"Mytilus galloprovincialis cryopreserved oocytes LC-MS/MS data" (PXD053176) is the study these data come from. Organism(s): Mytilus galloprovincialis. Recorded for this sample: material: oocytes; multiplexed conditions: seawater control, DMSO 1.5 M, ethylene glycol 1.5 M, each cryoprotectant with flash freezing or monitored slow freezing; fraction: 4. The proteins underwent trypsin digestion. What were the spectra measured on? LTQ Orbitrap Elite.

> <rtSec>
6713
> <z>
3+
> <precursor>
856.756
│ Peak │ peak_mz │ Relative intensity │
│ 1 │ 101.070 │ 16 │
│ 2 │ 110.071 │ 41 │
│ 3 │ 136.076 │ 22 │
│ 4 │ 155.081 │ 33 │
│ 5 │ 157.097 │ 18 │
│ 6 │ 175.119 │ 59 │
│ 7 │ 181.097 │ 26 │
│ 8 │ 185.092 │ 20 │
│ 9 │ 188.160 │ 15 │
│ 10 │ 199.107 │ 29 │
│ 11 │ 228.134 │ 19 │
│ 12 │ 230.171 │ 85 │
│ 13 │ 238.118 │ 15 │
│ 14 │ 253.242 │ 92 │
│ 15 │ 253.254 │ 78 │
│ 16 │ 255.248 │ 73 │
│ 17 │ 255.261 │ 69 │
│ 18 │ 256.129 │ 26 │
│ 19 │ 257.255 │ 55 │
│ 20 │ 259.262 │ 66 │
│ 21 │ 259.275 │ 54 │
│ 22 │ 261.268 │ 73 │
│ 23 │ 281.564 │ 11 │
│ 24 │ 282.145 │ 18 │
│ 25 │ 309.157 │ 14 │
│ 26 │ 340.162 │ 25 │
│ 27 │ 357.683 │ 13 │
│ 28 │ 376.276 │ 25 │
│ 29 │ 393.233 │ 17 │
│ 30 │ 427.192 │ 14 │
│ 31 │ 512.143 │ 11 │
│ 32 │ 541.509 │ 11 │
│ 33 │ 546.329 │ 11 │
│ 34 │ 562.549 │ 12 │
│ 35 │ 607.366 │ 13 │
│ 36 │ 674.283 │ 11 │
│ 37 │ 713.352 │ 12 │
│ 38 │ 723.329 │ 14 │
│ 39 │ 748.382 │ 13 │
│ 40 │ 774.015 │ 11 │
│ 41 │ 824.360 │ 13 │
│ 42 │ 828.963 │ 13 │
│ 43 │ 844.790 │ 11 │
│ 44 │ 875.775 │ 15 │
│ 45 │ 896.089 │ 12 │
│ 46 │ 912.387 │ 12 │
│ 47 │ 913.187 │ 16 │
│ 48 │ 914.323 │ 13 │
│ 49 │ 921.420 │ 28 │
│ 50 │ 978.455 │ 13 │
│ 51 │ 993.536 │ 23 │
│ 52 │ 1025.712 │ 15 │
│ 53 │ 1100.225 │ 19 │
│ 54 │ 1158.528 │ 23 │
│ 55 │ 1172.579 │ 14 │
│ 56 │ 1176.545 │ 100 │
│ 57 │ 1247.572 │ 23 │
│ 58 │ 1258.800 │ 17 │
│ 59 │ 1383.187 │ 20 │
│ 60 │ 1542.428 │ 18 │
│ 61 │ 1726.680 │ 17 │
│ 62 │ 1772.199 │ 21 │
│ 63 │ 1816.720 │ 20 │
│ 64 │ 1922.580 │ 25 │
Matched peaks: y1 at 175.12; y5 at 723.33; y6 at 824.36; y7 at 921.42; y10 at 1176.55; y11 at 1247.57; b2 at 185.09; b4 at 427.19; y10-H2O at 1158.53; a2 at 157.10; immonium Q at 101.07
Hits: {"SPNQPTLTGPTQVAPGTPTTWTC[+57.0215]R": 0.90}
Formula: C110H174N32O37S | Calculated monoisotopic mass: 2567.2438 Da | Bonds covered: 8 of 23 | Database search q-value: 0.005 | Protein's organism: Mytilus galloprovincialis | Measured neutral mass: 2567.246 Da | Order not shown by the fragments: S1-P2, N3-Q4, P5-V13, P15-T17, T20-C23